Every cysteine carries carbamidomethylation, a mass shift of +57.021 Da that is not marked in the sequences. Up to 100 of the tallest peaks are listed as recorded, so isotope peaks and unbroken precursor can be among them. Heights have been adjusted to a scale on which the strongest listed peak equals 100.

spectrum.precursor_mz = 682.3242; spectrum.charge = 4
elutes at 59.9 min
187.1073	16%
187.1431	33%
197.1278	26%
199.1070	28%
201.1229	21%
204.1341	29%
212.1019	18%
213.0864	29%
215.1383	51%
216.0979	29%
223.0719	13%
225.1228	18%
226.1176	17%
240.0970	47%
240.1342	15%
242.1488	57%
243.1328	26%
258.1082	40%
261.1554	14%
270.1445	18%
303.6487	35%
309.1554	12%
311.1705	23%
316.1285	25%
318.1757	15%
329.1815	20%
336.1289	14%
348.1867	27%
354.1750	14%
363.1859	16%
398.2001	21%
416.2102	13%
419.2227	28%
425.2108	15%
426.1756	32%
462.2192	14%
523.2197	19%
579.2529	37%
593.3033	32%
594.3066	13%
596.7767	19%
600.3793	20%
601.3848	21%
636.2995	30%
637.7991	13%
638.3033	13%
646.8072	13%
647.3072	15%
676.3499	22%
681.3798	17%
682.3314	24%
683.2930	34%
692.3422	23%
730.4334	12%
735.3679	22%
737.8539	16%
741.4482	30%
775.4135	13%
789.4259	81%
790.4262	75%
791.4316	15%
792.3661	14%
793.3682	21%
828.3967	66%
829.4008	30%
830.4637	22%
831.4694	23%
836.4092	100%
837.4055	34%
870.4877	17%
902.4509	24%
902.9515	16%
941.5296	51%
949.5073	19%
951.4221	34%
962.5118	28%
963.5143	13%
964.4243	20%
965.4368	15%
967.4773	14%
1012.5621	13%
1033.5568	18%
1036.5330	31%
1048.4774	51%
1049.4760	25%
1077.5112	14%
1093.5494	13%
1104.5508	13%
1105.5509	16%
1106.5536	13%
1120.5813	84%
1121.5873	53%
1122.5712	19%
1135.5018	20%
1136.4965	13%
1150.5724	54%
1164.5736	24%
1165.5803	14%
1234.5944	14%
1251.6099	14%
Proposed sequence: TN[Ammonia-loss]HIGHTGYLNTVTVSPDGSLCASGGK
Confidence in the match: moderate
Other possibilities: none found
Measured neutral mass: 2725.268 Da
Matched peaks:
187.1073  y2-NH3
204.1341  y2
216.0979  internal ASG
261.1554  y3
311.1705  internal LNT-H2O
329.1815  internal LNT
336.1289  b3
348.1867  y4
416.2102  internal NTVT
419.2227  y5
579.2529  y6
637.7991  b12-H2O++
638.3033  b12-H2O++ isotope
646.8072  b12++
647.3072  b12++ isotope
692.3422  y7
737.8539  b14-H2O++
836.4092  y9
837.4055  y9 isotope
951.4221  y10
964.4243  b9
1048.4774  y11
1049.4760  y11 isotope
1077.5112  b10
1135.5018  y12
1136.4965  y12 isotope
1234.5944  y13

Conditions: Species in the dataset: Caenorhabditis elegans and Homo sapiens. enzyme=trypsin. The mass spectrometer used was Q Exactive HF, with HCD as the fragmentation method.